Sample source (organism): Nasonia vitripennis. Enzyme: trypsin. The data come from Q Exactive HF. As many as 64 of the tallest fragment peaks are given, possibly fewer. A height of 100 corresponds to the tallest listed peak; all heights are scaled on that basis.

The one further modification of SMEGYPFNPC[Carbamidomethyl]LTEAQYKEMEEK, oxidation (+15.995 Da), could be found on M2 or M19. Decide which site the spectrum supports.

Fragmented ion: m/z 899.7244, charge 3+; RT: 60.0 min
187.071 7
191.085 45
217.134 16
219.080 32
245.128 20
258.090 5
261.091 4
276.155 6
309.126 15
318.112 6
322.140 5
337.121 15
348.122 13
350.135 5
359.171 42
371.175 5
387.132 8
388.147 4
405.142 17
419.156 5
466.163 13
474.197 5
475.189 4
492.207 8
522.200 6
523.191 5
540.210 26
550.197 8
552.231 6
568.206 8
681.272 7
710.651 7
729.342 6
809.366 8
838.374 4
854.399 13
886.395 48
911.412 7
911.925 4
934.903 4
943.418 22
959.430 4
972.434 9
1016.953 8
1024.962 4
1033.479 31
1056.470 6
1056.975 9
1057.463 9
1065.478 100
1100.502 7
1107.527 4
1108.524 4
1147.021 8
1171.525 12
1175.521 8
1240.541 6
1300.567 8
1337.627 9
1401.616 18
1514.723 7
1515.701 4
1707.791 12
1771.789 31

Evidence: b2 at 219.080, y14++ at 886.395 and y17++ at 1065.478. Fits M19. Does not fit M2. The modification resides on M19; written in full, SMEGYPFNPC[Carbamidomethyl]LTEAQYKEM[Oxidation]EEK.

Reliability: confident, 99%
Assignments:
1065.48 y17++
886.40 y14++
191.09 a2
359.17 int PFN
219.08 b2
1033.48 y17-CH4SO++
1771.79 y14
540.21 a5
943.42 y15++
245.13 int PF
1401.62 y11
405.14 b4
217.13 int PF-CO
854.40 y14-CH4SO++
348.12 b3
1171.53 y9
1707.79 y14-CH4SO
972.43 y7
1337.63 y11-CH4SO
1056.98 y17-NH3++
387.13 b4-H2O
1300.57 y10
492.21 int EAQY
550.20 b5-H2O
1016.95 y16++
1175.52 y19++
809.37 y6
568.21 b5
187.07 int EG
681.27 y5
1100.50 y8
911.41 y15-CH4SO++
729.34 int PFNPC[Carbamidomethyl]L
276.16 y2
318.11 int MEG
1056.47 y17-H2O++
552.23 y4
371.18 int PC[Carbamidomethyl]L
258.09 int PC[Carbamidomethyl]
350.14 int EGY
934.90 y15-NH3++
1108.52 y9-CH4SO 13C
261.09 int ME
1107.53 y9-CH4SO